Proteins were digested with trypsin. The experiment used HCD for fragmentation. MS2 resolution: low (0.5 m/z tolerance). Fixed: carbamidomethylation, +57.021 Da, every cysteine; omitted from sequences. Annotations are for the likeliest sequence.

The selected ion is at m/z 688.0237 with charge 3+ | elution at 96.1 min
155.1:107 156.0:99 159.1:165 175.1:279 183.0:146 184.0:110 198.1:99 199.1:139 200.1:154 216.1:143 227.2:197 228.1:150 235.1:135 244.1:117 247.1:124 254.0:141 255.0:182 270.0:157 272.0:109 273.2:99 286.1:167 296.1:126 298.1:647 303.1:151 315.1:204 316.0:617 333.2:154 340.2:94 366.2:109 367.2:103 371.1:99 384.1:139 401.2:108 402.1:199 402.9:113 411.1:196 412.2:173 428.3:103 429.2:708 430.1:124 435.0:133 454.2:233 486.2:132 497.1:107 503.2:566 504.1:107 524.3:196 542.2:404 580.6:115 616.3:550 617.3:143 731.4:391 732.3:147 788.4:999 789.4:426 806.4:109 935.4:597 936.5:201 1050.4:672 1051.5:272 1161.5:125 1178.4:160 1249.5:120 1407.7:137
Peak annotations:
| m/z | ion |
|---|---|
| 175.1 | y1 +R |
| 303.1 | y2 +Q |
| 402.1 | y3 +V |
| 503.2 | y4 +T |
| 616.3 | y5 +I |
| 731.4 | y6 +D |
| 366.2 | y6++ |
| 788.4 | y7 +G |
| 935.4 | y8 +F |
| 1050.4 | y9 +D |
| 1178.4 | y10 +Q |
| 1249.5 | y11 +A |
| 1407.7 | y13 +SA |
| 316.0 | b3 +[+43.0058]-GTN |
| 429.2 | b4 +L |
| 542.2 | b5 +L |
| 286.1 | y2-NH3 |
| 384.1 | y3-H2O |
| 486.2 | y4-NH3 |
| 1161.5 | y10-NH3 |
| 298.1 | b3-H2O |
| 411.1 | b4-H2O |
| 524.3 | b5-H2O |
| 401.2 | a4 |
| 430.1 | b4 iso1 |
| 504.1 | y4 iso1 |
| 617.3 | y5 iso1 |
| 732.3 | y6 iso1 |
| 789.4 | y7 iso1 |
| 936.5 | y8 iso1 |
| 1051.5 | y9 iso1 |
Top candidate: [+43.0058]-GTNLLLSAAQDFGDITVQR (medium)
Precursor neutral mass: 2061.049 Da